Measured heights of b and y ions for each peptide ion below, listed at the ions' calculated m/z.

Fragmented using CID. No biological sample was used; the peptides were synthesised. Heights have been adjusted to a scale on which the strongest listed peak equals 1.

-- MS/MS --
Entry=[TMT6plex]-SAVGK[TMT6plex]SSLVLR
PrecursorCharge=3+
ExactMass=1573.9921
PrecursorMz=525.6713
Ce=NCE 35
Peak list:
644.405  1.00 (b(9) 2+)
700.948  0.64 (b(10) 2+)
594.387  0.57 (y(9) 2+)
175.119  0.16 (y(1))
538.329  0.15 (b(7) 2+)
629.906  0.12 (y(10) 2+)
544.853  0.10 (y(8) 2+)
451.297  0.08 (b(5) 2+)
494.813  0.08 (b(6) 2+)
487.308  0.07 (b(3))
674.420  0.07 (y(6))
388.239  0.06 (b(2))
317.202  0.04 (b(1))
500.355  0.04 (y(4))
387.271  0.03 (y(3))
544.329  0.03 (b(4))
587.388  0.03 (y(5))
288.203  0.02 (y(2))

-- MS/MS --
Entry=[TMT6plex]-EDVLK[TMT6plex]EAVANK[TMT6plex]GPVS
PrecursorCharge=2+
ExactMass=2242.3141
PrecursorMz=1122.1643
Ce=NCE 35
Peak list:
1069.643  1.00 (b(14) 2+)
943.072  0.74 (b(11) 2+)
971.582  0.52 (b(12) 2+)
885.548  0.38 (y(13) 2+)
1043.650  0.37 (b(5))
901.530  0.30 (y(7))
830.493  0.26 (y(6))
1172.693  0.24 (b(6))
1342.798  0.24 (b(8))
1071.636  0.22 (y(9))
1243.730  0.20 (b(7))
474.240  0.14 (b(2))
1413.835  0.14 (b(9))
716.450  0.12 (y(5))
1527.878  0.12 (b(10))
779.472  0.11 (y(11) 2+)
1200.679  0.11 (y(10))
1000.599  0.10 (y(8))
1020.109  0.10 (b(13) 2+)
686.392  0.07 (b(4))
1557.937  0.07 (y(11))
573.308  0.06 (b(3))
1770.089  0.06 (y(13))
707.421  0.05 (b(9) 2+)
764.443  0.05 (b(10) 2+)
836.014  0.05 (y(12) 2+)
359.193  0.04 (y(4))
1671.021  0.04 (y(12))
500.803  0.03 (y(8) 2+)
622.369  0.02 (b(7) 2+)
671.903  0.02 (b(8) 2+)
1885.136  0.02 (b(11))

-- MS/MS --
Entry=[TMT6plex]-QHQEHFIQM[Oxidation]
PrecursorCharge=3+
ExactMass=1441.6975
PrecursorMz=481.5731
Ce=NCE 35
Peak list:
639.333  1.00 (b(8) 2+)
575.304  0.46 (b(7) 2+)
518.762  0.19 (b(6) 2+)
166.053  0.11 (y(1))
474.716  0.11 (y(7) 2+)
445.228  0.09 (b(5) 2+)
294.112  0.05 (y(2))
495.288  0.03 (b(2))
248.147  0.02 (b(2) 2+)
312.177  0.02 (b(3) 2+)
376.698  0.02 (b(4) 2+)
407.196  0.02 (y(3))
410.687  0.01 (y(6) 2+)
752.389  0.01 (b(4))

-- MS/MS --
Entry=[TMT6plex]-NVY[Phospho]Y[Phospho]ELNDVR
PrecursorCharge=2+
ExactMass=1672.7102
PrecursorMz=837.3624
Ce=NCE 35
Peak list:
1400.537  1.00 (b(8))
274.187  0.71 (y(2))
1058.383  0.35 (b(5))
344.213  0.21 (b(1))
616.341  0.21 (y(5))
1171.468  0.21 (b(6))
1285.510  0.20 (b(7))
1499.606  0.20 (b(9))
1231.443  0.16 (y(8))
443.282  0.13 (b(2))
1330.512  0.13 (y(9))
503.257  0.12 (y(4))
686.311  0.09 (b(3))
389.214  0.08 (y(3))
929.341  0.05 (b(4))
988.414  0.05 (y(7))
745.384  0.04 (y(6))
373.196  0.01 (y(6) 2+)
665.759  0.01 (y(9) 2+)

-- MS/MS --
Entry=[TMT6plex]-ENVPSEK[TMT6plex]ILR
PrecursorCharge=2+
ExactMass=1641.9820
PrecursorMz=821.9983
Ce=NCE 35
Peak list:
1071.672  1.00 (y(7))
473.256  0.43 (b(2))
572.324  0.35 (b(3))
758.545  0.34 (y(4))
734.942  0.18 (b(9) 2+)
1284.784  0.18 (y(9))
642.896  0.17 (y(9) 2+)
359.213  0.16 (b(1))
885.452  0.15 (b(6))
678.400  0.14 (b(8) 2+)
1468.878  0.12 (b(9))
1170.741  0.11 (y(8))
536.340  0.08 (y(7) 2+)
621.858  0.08 (b(7) 2+)
585.874  0.04 (y(8) 2+)
669.377  0.04 (b(4))
756.409  0.04 (b(5))
974.620  0.04 (y(6))
887.588  0.03 (y(5))
1242.709  0.03 (b(7))
1355.793  0.03 (b(8))
401.287  0.02 (y(3))

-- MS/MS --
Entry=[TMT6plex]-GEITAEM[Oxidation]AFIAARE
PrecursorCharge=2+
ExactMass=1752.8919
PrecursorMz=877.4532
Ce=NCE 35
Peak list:
803.927  1.00 (b(13) 2+)
830.446  0.25 (b(6))
416.234  0.22 (b(2))
529.318  0.16 (b(3))
630.366  0.14 (b(4))
701.403  0.14 (b(5))
706.388  0.12 (y(6))
777.425  0.12 (y(7))
446.236  0.08 (y(4))
924.461  0.08 (y(8))
1048.518  0.08 (b(8))
559.320  0.07 (y(5))
1124.541  0.07 (y(10))
1053.503  0.06 (y(9))
1195.587  0.06 (b(9))
1225.588  0.06 (y(11))
287.192  0.05 (b(1))
734.361  0.05 (y(13) 2+)
977.481  0.05 (b(7))
1308.671  0.05 (b(10))
1338.672  0.05 (y(12))
613.298  0.03 (y(11) 2+)
669.840  0.03 (y(12) 2+)
1379.708  0.03 (b(11))
304.162  0.02 (y(2))
375.199  0.02 (y(3))
562.774  0.02 (y(10) 2+)
389.216  0.01 (y(7) 2+)
527.255  0.01 (y(9) 2+)
1450.745  0.01 (b(12))
1467.715  0.01 (y(13))

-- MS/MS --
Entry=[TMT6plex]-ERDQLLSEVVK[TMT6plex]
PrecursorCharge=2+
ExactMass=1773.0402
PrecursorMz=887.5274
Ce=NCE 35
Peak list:
376.276  1.00 (y(1))
708.425  1.00 (y(10) 2+)
630.341  0.83 (b(3))
1144.714  0.58 (y(8))
1398.779  0.58 (b(10))
574.413  0.50 (y(3))
1200.642  0.42 (b(8))
475.344  0.33 (y(2))
790.487  0.25 (y(5))
515.314  0.17 (b(2))
650.359  0.17 (b(9) 2+)
703.455  0.17 (y(4))
984.568  0.17 (b(6))
1259.741  0.17 (y(9))
1299.711  0.17 (b(9))
758.399  0.08 (b(4))
871.484  0.08 (b(5))
903.571  0.08 (y(6))

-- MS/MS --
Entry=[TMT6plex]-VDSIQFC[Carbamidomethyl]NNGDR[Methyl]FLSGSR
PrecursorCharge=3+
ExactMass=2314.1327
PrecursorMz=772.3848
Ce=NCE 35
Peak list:
936.445  1.00 (y(16) 2+)
418.741  0.61 (y(7) 2+)
1079.539  0.57 (b(7))
993.958  0.42 (y(17) 2+)
444.266  0.41 (b(2))
1071.018  0.37 (b(17) 2+)
644.382  0.36 (b(4))
531.298  0.23 (b(3))
666.357  0.23 (y(6))
919.509  0.20 (b(6))
955.475  0.19 (b(14) 2+)
1479.674  0.18 (b(11))
998.991  0.15 (b(15) 2+)
504.765  0.14 (y(9) 2+)
519.289  0.14 (y(5))
836.474  0.14 (y(7))
898.933  0.13 (b(13) 2+)
329.239  0.11 (b(1))
698.823  0.10 (y(12) 2+)
1027.502  0.10 (b(16) 2+)
406.204  0.09 (y(4))
561.786  0.09 (y(10) 2+)
825.399  0.08 (b(12) 2+)
892.928  0.06 (y(15) 2+)
319.172  0.05 (y(3))
476.254  0.05 (y(8) 2+)
618.808  0.05 (y(11) 2+)
1008.522  0.04 (y(9))
1193.582  0.04 (b(8))
951.501  0.03 (y(8))
1307.625  0.03 (b(9))
262.151  0.01 (y(2))
1364.647  0.01 (b(10))

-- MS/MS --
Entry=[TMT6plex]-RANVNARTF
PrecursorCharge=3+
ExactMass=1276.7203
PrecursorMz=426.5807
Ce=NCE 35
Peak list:
608.315  1.00 (y(5))
494.272  0.83 (y(4))
392.735  0.67 (b(5) 2+)
286.179  0.50 (b(3) 2+)
335.714  0.50 (b(4) 2+)
166.086  0.33 (y(1))
267.134  0.33 (y(2))
304.661  0.33 (y(5) 2+)
193.639  0.17 (b(1) 2+)
428.254  0.17 (b(6) 2+)

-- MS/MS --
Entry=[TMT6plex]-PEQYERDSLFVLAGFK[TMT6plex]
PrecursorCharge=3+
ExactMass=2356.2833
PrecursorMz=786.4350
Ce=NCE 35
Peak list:
853.951  1.00 (b(12) 2+)
889.470  0.99 (b(13) 2+)
580.366  0.85 (y(3))
764.487  0.83 (y(5))
797.409  0.69 (b(11) 2+)
651.403  0.68 (y(4))
747.875  0.68 (b(10) 2+)
456.266  0.46 (b(2))
917.980  0.40 (b(14) 2+)
376.276  0.35 (y(1))
574.283  0.35 (b(7) 2+)
674.341  0.30 (b(9) 2+)
741.438  0.24 (y(11) 2+)
991.515  0.22 (b(15) 2+)
523.344  0.19 (y(2))
863.555  0.15 (y(6))
805.959  0.11 (y(12) 2+)
617.799  0.10 (b(8) 2+)
876.430  0.10 (b(5))
747.387  0.09 (b(4))
1010.624  0.09 (y(7))
1210.740  0.08 (y(9))
663.387  0.07 (y(10) 2+)
516.769  0.05 (b(6) 2+)
562.357  0.05 (y(8) 2+)
584.324  0.05 (b(3))
887.490  0.05 (y(13) 2+)
951.520  0.05 (y(14) 2+)
1325.767  0.04 (y(10))
1494.743  0.04 (b(10))
1016.041  0.03 (y(15) 2+)
1347.674  0.03 (b(9))
1593.811  0.03 (b(11))
505.815  0.02 (y(7) 2+)
605.873  0.02 (y(9) 2+)
1123.708  0.02 (y(8))
1147.558  0.02 (b(7))
382.747  0.01 (y(5) 2+)
432.281  0.01 (y(6) 2+)
1706.895  0.01 (b(12))

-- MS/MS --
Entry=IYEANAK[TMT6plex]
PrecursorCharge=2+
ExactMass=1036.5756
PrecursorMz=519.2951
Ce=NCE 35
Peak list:
376.276  1.00 (y(1))
561.356  0.56 (y(3))
632.393  0.52 (y(4))
761.435  0.51 (y(5))
447.313  0.46 (y(2))
277.155  0.36 (b(2))
406.197  0.30 (b(3))
477.234  0.29 (b(4))
662.314  0.22 (b(6))
591.277  0.21 (b(5))
462.753  0.19 (y(6) 2+)
381.221  0.17 (y(5) 2+)
316.700  0.02 (y(4) 2+)
924.499  0.01 (y(6))